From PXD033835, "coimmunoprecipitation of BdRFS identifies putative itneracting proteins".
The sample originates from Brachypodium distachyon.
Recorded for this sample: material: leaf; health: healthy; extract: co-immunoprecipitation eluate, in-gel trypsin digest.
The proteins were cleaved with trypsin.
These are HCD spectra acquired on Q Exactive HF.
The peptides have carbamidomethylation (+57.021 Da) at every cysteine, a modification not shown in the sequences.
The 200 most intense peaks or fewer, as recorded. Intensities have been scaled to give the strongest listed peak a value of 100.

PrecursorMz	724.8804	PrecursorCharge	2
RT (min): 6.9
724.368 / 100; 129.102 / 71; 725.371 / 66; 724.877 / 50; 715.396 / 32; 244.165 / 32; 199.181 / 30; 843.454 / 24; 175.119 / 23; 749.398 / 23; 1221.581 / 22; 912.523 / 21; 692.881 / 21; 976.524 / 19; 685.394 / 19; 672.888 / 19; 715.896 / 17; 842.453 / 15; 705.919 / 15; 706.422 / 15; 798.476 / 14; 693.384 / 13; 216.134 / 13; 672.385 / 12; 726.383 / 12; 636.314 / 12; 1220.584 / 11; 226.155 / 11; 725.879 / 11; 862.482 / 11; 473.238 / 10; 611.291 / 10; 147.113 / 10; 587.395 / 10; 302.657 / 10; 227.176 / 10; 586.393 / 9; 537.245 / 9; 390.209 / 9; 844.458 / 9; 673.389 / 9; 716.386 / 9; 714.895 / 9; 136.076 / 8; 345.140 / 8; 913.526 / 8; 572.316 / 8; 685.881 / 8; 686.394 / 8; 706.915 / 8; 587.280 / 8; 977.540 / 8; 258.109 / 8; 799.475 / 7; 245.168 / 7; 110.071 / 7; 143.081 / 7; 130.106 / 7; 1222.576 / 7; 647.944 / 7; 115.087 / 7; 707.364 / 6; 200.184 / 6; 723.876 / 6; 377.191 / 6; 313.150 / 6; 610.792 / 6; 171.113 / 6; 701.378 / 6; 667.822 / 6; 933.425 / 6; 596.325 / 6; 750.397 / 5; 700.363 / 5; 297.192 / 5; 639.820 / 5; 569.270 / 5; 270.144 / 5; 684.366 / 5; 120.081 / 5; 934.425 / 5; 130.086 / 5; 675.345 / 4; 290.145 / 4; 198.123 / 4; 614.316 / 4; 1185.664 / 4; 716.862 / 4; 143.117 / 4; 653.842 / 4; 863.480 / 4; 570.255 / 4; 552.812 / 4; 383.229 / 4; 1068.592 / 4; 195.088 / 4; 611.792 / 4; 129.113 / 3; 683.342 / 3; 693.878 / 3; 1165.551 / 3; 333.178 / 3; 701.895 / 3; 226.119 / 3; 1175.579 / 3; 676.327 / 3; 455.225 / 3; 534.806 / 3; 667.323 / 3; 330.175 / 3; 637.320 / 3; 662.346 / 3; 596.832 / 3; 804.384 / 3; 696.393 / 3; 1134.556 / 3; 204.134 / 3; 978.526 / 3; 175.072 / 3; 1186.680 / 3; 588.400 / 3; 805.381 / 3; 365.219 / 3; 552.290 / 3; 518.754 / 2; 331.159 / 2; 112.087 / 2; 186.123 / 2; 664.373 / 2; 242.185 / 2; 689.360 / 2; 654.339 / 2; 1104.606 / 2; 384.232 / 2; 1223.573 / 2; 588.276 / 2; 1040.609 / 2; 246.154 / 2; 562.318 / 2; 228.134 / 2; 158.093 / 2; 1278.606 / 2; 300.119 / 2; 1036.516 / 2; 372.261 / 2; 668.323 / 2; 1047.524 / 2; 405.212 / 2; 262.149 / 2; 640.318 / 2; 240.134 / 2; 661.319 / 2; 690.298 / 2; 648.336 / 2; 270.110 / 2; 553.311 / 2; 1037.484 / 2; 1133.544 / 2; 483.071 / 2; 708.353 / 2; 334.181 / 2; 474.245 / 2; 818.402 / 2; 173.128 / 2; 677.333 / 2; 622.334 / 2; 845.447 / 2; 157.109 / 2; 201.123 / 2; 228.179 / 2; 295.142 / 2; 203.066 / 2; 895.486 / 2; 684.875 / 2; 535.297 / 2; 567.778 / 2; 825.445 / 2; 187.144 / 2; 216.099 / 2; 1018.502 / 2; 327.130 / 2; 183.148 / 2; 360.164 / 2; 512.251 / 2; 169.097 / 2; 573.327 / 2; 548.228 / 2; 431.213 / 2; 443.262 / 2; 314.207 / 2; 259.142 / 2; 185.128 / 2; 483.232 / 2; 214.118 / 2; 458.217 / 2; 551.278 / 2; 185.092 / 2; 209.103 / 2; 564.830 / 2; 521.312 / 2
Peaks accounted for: 112.087: imm(R-NH3), 115.087: a2+, 129.113: imm(R), 143.081: b2+, 157.109: y1-H2O+, 158.093: y1-NH3+, 175.119: y1+, 216.099: GGT internal, 258.109: b3+, 259.142: y2-NH3+, 313.150: DSK-H2O internal, 327.130: b4-H2O+, 330.175: SKN internal, 331.159: DSK internal, 345.140: b4+, 390.209: y4+, 443.262: SKNI internal, 455.225: b5-H2O+, 473.238: b5+, 474.245: b5+ M+1, 537.245: y5+, 552.812: y10++, 553.311: y10++ M+1, 569.270: b6-H2O+, 570.255: b6-NH3+, 572.316: y6-CH4SO+, 587.280: b6+, 596.325: y11++, 596.832: y11++ M+1, 636.314: y6+, 637.320: y6+ M+1, 653.842: y12++, 654.339: y12++ M+1, 683.342: b7-NH3+, 689.360: y13++, 692.881: prec-CH4SO++, 693.384: prec-CH4SO++ M+1, 700.363: b7+, 724.877: prec++, 749.398: y7+, 750.397: y7+ M+1, 845.447: y8-NH3+, 862.482: y8+, 863.480: y8+ M+1, 895.486: b9-NH3+, 912.523: b9+, 913.526: b9+ M+1, 976.524: y9+
Hits:
1) AADSKNILVM[+15.9949]GGTR (99%)
Mods: oxidation on M10
Specificity: one end was not made by the enzyme
Residues whose order the peaks leave open: G11-T13